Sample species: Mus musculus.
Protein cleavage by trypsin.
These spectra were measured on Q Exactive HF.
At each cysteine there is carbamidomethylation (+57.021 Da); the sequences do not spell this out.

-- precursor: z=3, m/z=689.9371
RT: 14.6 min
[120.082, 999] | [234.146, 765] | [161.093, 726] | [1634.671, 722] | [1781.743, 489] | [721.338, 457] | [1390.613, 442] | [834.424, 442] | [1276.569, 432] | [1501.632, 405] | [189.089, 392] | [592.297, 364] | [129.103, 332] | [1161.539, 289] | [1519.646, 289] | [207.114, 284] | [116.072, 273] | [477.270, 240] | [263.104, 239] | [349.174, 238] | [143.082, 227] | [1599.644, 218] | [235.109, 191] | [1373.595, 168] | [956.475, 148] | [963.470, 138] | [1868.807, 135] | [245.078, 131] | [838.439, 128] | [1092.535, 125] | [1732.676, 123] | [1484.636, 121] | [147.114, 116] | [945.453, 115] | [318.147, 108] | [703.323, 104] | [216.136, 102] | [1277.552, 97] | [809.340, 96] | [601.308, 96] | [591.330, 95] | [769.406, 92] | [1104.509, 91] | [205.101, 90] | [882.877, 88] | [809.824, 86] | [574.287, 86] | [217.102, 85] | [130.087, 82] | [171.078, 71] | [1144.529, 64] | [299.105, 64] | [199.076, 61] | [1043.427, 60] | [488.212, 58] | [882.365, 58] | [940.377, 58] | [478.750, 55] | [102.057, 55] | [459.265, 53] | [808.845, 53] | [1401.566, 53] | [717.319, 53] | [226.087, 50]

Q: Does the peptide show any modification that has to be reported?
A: Yes, namely phosphorylation on S8.

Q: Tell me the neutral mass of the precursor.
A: 2066.789 Da. Working: subtract the proton mass 1.00728 from the m/z, then multiply by 3.

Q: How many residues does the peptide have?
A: Length: 17 residues.

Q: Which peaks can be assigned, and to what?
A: 102.06 is imm E; 120.08 is imm F; 129.10 is y1-H2O+; 130.09 is y1-NH3+; 147.11 is y1+; 161.09 is a2+; 171.08 is b2-H2O+; 189.09 is b2+; 207.11 is internal SF-CO; 216.14 is y2-H2O+; 234.15 is y2+; 235.11 is internal SF; 245.08 is internal DE; 263.10 is internal FD; 318.15 is b3-H2O+; 349.17 is y3+; 459.27 is y4-H2O+; 477.27 is y4+; 574.29 is y5-H2O+; 592.30 is y5+; 703.32 is y6-H2O+; 721.34 is y6+; 834.42 is y7+; 945.45 is y8-H2O+; 963.47 is y8+; 1161.54 is y10-H3PO4+; 1276.57 is y11-H3PO4+; 1390.61 is y12-H3PO4+; 1519.65 is y13-H3PO4+; 1634.67 is y14-H3PO4+; 1781.74 is y15-H3PO4+

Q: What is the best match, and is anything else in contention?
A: TSFDENDS(+79.97)EELEDKDSK (confidence 95%)